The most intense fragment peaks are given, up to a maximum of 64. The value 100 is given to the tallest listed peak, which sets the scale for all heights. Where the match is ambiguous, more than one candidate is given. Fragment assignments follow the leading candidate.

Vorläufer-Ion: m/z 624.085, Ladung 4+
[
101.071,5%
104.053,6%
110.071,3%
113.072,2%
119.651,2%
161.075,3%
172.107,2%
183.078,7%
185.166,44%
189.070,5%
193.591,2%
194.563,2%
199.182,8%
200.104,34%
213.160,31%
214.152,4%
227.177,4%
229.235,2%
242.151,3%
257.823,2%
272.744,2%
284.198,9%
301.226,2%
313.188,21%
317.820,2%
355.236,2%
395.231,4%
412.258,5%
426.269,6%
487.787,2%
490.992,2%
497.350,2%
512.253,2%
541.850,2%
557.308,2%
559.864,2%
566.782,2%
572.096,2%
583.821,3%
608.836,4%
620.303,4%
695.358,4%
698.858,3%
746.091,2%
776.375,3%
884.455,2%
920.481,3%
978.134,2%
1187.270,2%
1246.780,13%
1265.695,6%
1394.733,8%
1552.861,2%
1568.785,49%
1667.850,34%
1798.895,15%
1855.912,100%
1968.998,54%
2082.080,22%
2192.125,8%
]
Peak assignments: Imm-Q = 101.07, Imm-M = 104.05, Imm-H = 110.07, int GM-CO = 161.08, int AQ-CO = 172.11, a2 = 185.17, int GM = 189.07, int LL-CO = 199.18, int AQ = 200.10, b2 = 213.16, int LL = 227.18, int QL = 242.15, b3 = 284.20, int LAQ = 313.19, int QLL = 355.24, b4-NH3 = 395.23, b4 = 412.26, y9^2 = 583.82, y12-NH3^2 = 776.38, y10 = 1265.70, y11 = 1394.73, y12 = 1568.79, y13 = 1667.85, y14 = 1798.90, y15 = 1855.91, y16 = 1969.00, y17 = 2082.08, y18-H2O = 2192.13
Proposed peptide: VLAQLLGMVC(+71.04)EVRPQVHPNYR (prob. 0.99)
Mods: propionamide on C10
Calculated mass: 2492.3144 Da
Explained intensity: 85%
Cleavages seen: 11 of 20
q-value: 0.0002
Taxon: Mus musculus
Order not shown by the fragments: V1-L2, R13-R21

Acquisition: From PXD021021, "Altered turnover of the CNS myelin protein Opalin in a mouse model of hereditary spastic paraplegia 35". Biological source: Mus musculus. Conditions of this sample: material: brain myelin; mixed conditions: wild type and FA2H knockout at 6, 13 and 17 months. The protease here was trypsin. Mass spectrometer used: LTQ Orbitrap Velos. Fragments with a clear isotope pattern were recalculated as singly charged ions.